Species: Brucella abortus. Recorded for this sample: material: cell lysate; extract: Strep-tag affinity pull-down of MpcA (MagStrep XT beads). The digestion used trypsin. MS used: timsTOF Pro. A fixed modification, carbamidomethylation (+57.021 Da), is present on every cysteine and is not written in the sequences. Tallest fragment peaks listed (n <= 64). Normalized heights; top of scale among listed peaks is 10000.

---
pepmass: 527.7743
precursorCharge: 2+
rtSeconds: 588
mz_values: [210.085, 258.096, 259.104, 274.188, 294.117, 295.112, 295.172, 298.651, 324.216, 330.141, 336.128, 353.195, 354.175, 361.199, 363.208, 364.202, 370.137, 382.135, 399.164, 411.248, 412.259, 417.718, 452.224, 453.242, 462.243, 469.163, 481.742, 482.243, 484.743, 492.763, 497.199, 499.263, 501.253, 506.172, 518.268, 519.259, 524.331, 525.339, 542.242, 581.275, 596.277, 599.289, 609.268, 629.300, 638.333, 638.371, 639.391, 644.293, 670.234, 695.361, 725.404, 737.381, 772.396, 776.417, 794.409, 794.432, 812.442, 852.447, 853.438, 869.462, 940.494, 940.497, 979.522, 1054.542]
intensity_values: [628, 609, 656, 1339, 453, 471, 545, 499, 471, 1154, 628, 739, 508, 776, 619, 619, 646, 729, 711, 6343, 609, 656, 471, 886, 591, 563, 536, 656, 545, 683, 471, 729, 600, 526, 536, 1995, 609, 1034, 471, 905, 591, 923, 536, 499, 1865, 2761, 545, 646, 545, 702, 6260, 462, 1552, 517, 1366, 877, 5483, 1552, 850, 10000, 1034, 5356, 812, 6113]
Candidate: GGAGSSNLHVR (near certain, 99%)
Chemical formula: C42H71N17O15
Calculated mass: 1053.5316 Da
Mass error: +2.4 ppm
Backbone bonds with an ion: 9 of 10
Protein: Ribosomal RNA large subunit methyltransferase E (rlmE, Q578H4)
Precursor neutral mass: 1053.534 Da
Order taken from the database: V10-R11
Matched peaks:
  274.188 y2
  411.248 y3
  524.331 y4
  638.371 y5
  725.404 y6
  363.208 y6(2+)
  812.442 y7
  869.462 y8
  940.497 y9
  499.263 y10(2+)
  330.141 b5
  644.293 b8
  794.432 y7-H2O
  462.243 y9-NH3(2+)
  979.522 y10-H2O
  399.164 b6-H2O
  519.259 precursor-NH3(2+)
  1054.542 precursor
  452.224 int. SNLH